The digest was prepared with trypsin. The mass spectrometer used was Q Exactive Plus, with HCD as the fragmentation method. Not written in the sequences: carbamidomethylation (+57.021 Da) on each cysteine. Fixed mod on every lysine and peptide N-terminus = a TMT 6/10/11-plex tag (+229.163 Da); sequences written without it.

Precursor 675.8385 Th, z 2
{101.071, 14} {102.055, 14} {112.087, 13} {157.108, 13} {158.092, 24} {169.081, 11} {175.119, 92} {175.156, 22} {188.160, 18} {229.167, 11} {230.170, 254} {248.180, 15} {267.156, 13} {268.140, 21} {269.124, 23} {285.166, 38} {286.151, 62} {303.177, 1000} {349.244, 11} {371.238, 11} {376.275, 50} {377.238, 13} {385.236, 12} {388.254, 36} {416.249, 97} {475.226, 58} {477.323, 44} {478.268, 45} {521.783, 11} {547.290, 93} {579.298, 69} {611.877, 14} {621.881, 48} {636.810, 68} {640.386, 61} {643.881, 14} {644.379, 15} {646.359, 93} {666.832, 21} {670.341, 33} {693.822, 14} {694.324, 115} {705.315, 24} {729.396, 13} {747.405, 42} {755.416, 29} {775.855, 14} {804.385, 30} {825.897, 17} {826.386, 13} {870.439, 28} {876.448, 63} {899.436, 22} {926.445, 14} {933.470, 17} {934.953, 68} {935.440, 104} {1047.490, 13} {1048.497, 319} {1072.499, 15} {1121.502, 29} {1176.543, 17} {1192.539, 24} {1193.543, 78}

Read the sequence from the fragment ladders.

The precursor is at m/z 675.8385, its charge is 2+, and its neutral mass is 1349.662 Da.

y ions in order from the C-terminus, measured from water plus a proton (19.018):
y1 175.119: +156.101 = R
y2 303.177: +128.058 = Q
y4 475.226: +172.049 = a gap (could be D + G, in either order)
y6 705.315: +230.089 = a gap (could be E + T, or M + V, in either order)
y7 804.385: +99.070 = V
From the last y ion to the whole peptide (MH+): 546.28 = a gap (could be M + W, after taking off the terminal +229.16, in either order)

Reading the b ions from the N-terminus, with a proton (1.007) as the start:
b1 416.249: +415.242 = W with the terminal +229.16
b2 547.290: +131.041 = M
b3 646.359: +99.069 = V
b4 747.405: +101.046 = T
b5 876.448: +129.043 = E
b6 933.470: +57.022 = G
b7 1048.497: +115.027 = D
What is left from the last b ion to MH+ less water: 284.16 = a gap (could be Q + R, in either order)

Matched to WMVTEGDQR, 1349.660 Da calc.

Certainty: secure
Peak labels: 175.119 (y1) | 303.177 (y2) | 475.226 (y4) | 705.315 (y6) | 804.385 (y7) | 416.249 (b1) | 547.290 (b2) | 646.359 (b3) | 747.405 (b4) | 876.448 (b5) | 933.470 (b6) | 1048.497 (b7) | 157.108 (y1-H2O) | 158.092 (y1-NH3) | 285.166 (y2-H2O) | 286.151 (y2-NH3) | 729.396 (b4-H2O) | 388.254 (a1) | 666.832 (parent-H2O(2+)) | 101.071 (immonium Q) | 102.055 (immonium E) | 112.087 (immonium R-NH3) | 230.170 (whole tag)